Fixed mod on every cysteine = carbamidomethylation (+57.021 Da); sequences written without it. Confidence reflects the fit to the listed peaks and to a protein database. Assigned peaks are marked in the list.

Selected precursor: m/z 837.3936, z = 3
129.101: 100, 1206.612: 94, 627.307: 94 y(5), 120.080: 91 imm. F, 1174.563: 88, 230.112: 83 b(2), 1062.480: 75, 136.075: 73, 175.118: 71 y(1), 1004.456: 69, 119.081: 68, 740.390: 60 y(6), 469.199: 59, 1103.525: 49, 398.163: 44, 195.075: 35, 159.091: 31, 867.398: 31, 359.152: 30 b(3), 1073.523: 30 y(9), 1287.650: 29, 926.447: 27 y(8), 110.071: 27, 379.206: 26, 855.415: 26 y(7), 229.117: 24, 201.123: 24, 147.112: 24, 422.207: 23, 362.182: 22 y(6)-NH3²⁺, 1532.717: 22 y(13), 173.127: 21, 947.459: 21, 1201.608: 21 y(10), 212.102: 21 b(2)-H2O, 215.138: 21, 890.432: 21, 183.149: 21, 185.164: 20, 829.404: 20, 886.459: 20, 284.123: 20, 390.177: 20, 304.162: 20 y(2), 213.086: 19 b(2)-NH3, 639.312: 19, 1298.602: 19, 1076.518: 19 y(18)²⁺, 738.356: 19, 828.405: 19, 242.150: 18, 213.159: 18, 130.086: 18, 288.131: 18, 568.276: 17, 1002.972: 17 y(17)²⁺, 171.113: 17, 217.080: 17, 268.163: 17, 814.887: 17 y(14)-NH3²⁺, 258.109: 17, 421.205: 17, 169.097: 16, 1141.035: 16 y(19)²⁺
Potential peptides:
1. TQEFLDMIDTDKFADLPPEER - 99%
Elemental formula: C110H168N26O39S | Theoretical neutral mass: 2509.1683 Da | Precursor error: -3.7 ppm | Intensity explained: 33% | Backbone bonds with an ion: 12 of 20 | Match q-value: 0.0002 | Order taken from the database: T1-Q2, L5-I8, D9-D11, P17-E19

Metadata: Peptides were produced with trypsin as the protease. The instrument was Orbitrap Exploris 480, and the fragmentation method was HCD.